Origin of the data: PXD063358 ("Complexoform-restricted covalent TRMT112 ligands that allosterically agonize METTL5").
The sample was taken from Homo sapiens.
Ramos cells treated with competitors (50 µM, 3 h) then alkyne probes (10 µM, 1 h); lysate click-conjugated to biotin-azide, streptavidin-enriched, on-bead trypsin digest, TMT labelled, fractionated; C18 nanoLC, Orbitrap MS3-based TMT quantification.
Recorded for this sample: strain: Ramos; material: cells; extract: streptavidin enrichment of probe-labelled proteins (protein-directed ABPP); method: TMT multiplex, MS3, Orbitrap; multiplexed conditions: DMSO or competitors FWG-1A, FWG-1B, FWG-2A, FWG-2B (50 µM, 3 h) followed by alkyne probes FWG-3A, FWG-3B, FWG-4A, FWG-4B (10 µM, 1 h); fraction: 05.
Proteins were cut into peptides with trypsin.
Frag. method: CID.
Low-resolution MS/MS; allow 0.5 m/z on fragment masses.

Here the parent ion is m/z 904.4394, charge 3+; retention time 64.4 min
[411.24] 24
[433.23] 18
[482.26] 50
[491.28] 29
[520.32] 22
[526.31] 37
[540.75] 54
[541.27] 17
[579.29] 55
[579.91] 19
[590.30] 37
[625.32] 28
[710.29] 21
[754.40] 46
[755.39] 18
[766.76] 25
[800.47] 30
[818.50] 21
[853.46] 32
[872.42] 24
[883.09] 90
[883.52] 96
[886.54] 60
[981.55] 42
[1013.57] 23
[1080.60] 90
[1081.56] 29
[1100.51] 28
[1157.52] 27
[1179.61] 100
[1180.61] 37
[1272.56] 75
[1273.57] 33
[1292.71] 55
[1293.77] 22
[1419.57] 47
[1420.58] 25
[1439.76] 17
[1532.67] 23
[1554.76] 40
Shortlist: {"[TMTpro]-QSPNSYVVIM[Oxidation]N[Deamidated]GSC[Carbamidomethyl]VEVDVHR": "99%"}
Mods: a TMTpro tag on the N-terminus, oxidation on M10, deamidation on N11 and carbamidomethylation on C14 | Chemical formula: C108[13C]7H184N30[15N]2O39S2 | Monoisotopic mass: 2710.3015 Da | Mass error: -1.9 ppm | Residues whose order the peaks leave open: P3-S5, V19-R21
Assigned peaks:
[411.24] 24 (y3)
[433.23] 18 (b1)
[482.26] 50 (?)
[491.28] 29 (b6++)
[520.32] 22 (b2)
[526.31] 37 (y4)
[540.75] 54 (b7++)
[541.27] 17 (?)
[579.29] 55 (y10++)
[579.91] 19 (?)
[590.30] 37 (b8++)
[625.32] 28 (y5)
[710.29] 21 (y12++)
[754.40] 46 (y6)
[755.39] 18 (y6 isotope)
[766.76] 25 (y13++)
[800.47] 30 (b5-H2O)
[818.50] 21 (b5)
[853.46] 32 (y7)
[872.42] 24 (?)
[883.09] 90 (?)
[883.52] 96 (?)
[886.54] 60 (?)
[981.55] 42 (b6)
[1013.57] 23 (y8)
[1080.60] 90 (b7)
[1081.56] 29 (b7 isotope)
[1100.51] 28 (y9)
[1157.52] 27 (y10)
[1179.61] 100 (b8)
[1180.61] 37 (b8 isotope)
[1272.56] 75 (y11)
[1273.57] 33 (y11 isotope)
[1292.71] 55 (b9)
[1293.77] 22 (b9 isotope)
[1419.57] 47 (y12)
[1420.58] 25 (y12 isotope)
[1439.76] 17 (b10)
[1532.67] 23 (y13)
[1554.76] 40 (b11)